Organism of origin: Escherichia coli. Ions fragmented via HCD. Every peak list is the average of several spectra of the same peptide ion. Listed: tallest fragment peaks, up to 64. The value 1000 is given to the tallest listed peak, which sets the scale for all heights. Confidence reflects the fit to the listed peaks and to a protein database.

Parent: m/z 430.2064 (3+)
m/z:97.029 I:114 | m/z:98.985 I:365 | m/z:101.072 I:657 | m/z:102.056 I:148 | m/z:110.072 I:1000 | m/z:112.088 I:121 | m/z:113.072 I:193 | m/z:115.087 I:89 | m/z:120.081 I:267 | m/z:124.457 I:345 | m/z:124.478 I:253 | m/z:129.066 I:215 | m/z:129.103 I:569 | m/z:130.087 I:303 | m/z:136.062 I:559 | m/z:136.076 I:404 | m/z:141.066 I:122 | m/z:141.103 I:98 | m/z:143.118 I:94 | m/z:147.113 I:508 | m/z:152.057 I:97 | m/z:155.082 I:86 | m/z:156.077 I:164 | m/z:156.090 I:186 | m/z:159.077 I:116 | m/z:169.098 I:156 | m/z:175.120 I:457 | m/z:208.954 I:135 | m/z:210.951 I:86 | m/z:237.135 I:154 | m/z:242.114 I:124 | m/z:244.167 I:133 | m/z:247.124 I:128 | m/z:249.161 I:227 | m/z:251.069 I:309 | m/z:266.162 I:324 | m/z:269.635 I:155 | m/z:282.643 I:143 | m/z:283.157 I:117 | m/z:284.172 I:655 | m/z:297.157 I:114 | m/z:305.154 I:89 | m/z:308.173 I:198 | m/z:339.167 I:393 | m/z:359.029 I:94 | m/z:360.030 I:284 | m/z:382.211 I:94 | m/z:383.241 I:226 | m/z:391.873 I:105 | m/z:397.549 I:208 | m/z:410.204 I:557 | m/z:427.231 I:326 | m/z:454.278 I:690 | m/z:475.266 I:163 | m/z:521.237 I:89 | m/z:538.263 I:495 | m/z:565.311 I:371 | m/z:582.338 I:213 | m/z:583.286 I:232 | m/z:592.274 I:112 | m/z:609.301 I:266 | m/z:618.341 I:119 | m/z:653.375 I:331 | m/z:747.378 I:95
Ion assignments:
ion	m/z
immonium Q	101.072
immonium H	110.072
y1-H2O	129.103
y1-NH3	130.087
b2-H2O	141.066
PA-CO internal	141.103
y1	147.113
b2	159.077
PA internal	169.098
VH internal	237.135
b3-H3PO4	242.114
y2-H2O	266.162
y5-NH3 2+	283.157
y2	284.172
PAQ internal	297.157
AVH internal	308.173
b4-H3PO4	339.167
y3	383.241
prec-H3PO4 3+	397.549
b5-H3PO4	410.204
y4	454.278
y9 2+	475.266
b6-H3PO4	538.263
y5-NH3	565.311
y5	582.338
b7-H3PO4	609.301
y6	653.375
Peptide: SAT[Phospho]PAQAQAVHK
Reliability: 0.65
Runners-up: S[Phospho]ATPAQAQAVHK - 0.35
Protein: Triosephosphate isomerase (tpiA, P0A858)
Location: 177-188
Protein's organism: Escherichia coli